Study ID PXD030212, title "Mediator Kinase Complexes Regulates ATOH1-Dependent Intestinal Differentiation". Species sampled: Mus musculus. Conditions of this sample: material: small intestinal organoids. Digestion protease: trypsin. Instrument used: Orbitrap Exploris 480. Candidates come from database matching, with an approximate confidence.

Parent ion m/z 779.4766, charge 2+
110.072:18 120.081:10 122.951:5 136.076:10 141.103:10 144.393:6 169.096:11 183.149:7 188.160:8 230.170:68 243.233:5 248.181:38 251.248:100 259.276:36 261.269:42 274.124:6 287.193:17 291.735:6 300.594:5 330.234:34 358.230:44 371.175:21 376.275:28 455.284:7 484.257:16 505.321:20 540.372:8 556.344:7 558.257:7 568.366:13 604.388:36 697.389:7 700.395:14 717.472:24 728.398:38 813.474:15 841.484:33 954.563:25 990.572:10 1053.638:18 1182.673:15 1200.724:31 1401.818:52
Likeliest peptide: (tmt)-GAPLC(cam)IIVEK(tmt)
Reliability: high
Chemical formula: C65[13C]8H126N14[15N]2O18S
Calculated mass: 1556.9366 Da
Matched intensity: 56%
Backbone bonds with an ion: 9 of 9
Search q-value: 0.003
Protein match: Dihydrolipoyllysine-residue acetyltransferase component of pyruvate dehydrogenase complex, mitochondrial (Dlat, Q8BMF4)
Location: 286-295
Measured neutral mass: 1556.939 Da
Cleavage: one end was not made by the enzyme
Residues the ladder does not order: none
Fragment annotation:
230.170	whole tag
358.230	b2
728.398	b5
604.388	y3
330.234	a2
841.484	b6
1200.724	y8
376.275	y1
954.563	b7
717.472	y4
371.175	internal PLC(cam)
505.321	y2
1053.638	b8
287.193	b1
484.257	internal PLC(cam)I
1182.673	b9
568.366	b4
169.096	internal AP
141.103	internal AP-CO
540.372	a4
455.284	b3
274.124	internal LC(cam)